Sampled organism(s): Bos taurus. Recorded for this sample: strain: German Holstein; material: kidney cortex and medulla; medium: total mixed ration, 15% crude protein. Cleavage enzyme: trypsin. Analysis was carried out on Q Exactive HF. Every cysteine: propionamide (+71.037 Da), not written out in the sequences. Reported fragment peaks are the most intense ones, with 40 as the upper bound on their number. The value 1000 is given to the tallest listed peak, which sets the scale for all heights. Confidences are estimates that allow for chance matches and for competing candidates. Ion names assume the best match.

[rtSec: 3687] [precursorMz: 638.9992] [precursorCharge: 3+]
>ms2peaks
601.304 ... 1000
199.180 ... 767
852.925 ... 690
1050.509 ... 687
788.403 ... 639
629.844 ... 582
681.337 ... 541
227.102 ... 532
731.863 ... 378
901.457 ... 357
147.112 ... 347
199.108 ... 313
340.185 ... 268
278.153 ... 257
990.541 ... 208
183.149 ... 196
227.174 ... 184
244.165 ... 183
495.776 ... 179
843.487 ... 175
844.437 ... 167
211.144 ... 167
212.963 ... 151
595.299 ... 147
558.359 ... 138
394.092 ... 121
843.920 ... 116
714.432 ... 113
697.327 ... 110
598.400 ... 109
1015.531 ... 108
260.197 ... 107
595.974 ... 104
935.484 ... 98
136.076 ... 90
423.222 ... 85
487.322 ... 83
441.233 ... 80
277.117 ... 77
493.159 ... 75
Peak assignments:
  147.112 y1
  278.153 y2
  681.337 y12++
  731.863 y13++
  788.403 y14++
  852.925 y15++
  901.457 y16++
  601.304 y16+++
  211.144 b2
  340.185 b3
  843.920 y15-H2O++
  183.149 a2
  199.108 int TP
  227.102 int PE
  441.233 int PELT
Possible identities:
1. LPELTPAERDDLSSIMK (good, 90%)
Chemical formula: C82H139N21O29S | Mass error: -0.6 ppm | Matched intensity: 55% | Bonds covered: 7 of 16 | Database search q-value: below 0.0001 | Protein: Galactose-1-phosphate uridylyltransferase (GALT, A0AAF6DM13) | Protein positions: 262-278 | Measured neutral mass: 1913.976 Da